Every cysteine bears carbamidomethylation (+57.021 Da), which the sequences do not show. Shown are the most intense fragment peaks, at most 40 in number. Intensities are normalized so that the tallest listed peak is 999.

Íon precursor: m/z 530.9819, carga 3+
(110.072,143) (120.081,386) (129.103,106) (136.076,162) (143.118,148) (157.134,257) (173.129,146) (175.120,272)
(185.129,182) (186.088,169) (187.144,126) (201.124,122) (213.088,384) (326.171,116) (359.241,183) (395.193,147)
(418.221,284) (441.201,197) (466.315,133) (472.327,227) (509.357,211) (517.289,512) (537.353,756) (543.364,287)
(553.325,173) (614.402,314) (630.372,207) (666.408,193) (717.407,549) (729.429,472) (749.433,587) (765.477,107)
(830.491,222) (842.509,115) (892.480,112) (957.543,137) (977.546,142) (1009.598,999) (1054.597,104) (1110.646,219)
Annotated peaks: 175.120 is y(1) +R, 359.241 is y(3) +IA, 472.327 is y(4) +I, 543.364 is y(5) +A, 614.402 is y(6) +A, 729.429 is y(7) +D, 842.509 is y(8) +I, 957.543 is y(9) +D, 1054.597 is y(10) +P, 466.315 is b(4), 537.353 is b(5) +A, 749.433 is b(7) +PD, 977.546 is b(9) +ID, 509.357 is a(5), 326.171 is PDI internal, 441.201 is PDID internal
First choice: RVPLAPDIDAAIIAR (99%)
Modifications: none
Precursor mass error: -0.9 ppm
Matched intensity: 41%
Precursor neutral mass: 1589.924 Da

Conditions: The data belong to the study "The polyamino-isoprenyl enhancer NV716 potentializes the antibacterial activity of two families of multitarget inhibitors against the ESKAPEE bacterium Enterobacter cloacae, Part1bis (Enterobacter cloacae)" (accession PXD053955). Organism(s): Enterobacter cloacae. Experimental condition: strain: ATCC 23355; material: cell lysate; extract: streptavidin enrichment of click-labelled proteins. Proteolysis was carried out with trypsin. The spectra were recorded on Q Exactive Plus. Fragments with a clear isotope pattern were recalculated as singly charged ions.